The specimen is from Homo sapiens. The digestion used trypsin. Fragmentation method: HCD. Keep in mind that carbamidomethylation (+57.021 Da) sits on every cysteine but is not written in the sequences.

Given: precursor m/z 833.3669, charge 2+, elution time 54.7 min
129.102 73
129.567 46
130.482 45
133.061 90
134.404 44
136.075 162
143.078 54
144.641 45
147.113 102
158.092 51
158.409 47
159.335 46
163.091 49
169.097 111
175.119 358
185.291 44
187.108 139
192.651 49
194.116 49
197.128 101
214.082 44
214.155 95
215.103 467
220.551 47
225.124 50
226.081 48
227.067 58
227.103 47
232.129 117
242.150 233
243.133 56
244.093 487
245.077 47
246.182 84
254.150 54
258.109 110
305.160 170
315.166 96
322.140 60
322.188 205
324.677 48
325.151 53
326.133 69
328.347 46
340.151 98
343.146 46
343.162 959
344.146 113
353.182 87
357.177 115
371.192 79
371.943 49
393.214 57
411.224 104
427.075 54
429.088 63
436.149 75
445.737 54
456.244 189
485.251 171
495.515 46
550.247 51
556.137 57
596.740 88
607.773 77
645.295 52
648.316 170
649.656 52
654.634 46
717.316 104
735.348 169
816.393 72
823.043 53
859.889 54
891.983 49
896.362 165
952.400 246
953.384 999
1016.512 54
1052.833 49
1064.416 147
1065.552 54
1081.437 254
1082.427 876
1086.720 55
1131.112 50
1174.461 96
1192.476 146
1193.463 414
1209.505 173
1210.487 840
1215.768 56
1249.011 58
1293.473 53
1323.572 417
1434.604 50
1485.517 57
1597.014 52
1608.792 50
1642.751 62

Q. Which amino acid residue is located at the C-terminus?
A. Arginine [R].

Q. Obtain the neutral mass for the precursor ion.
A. 1664.719 Da [(m/z − 1.00728) × 2].

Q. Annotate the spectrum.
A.
y1 +R	175.12
y2 +F	322.19
y3 +Y	485.25
y4 +Y	648.32
y5 +S	735.35
y7 +GC	952.40
y8 +E	1081.44
y9 +Q(deam)	1210.49
y10 +L	1323.57
b2 +VD	215.10
b3 +Q	343.16
b4 +L	456.24
y1-NH3	158.09
y2-NH3	305.16
y8-NH3	1064.42
y9-H2O	1192.48
y9-NH3	1193.46
y9-H2O 2+	596.74
y11-NH3	1434.60
y11-H2O 2+	717.32
b3-H2O	325.15
b3-NH3	326.13
a2	187.11
a3	315.17
int QL-CO	214.16
int QL	242.15
int LQ(deam)	243.13
int DQ	244.09
int DQL	357.18
int QLQ(deam)	371.19
imm Y	136.08

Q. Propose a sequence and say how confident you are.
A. VDQLQ(deam)EGCSYYFR, very high, 99%

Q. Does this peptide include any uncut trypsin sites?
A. No site was missed.

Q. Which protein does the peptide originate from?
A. Titin (TTN, Q8WZ42), residues 22939 to 22951.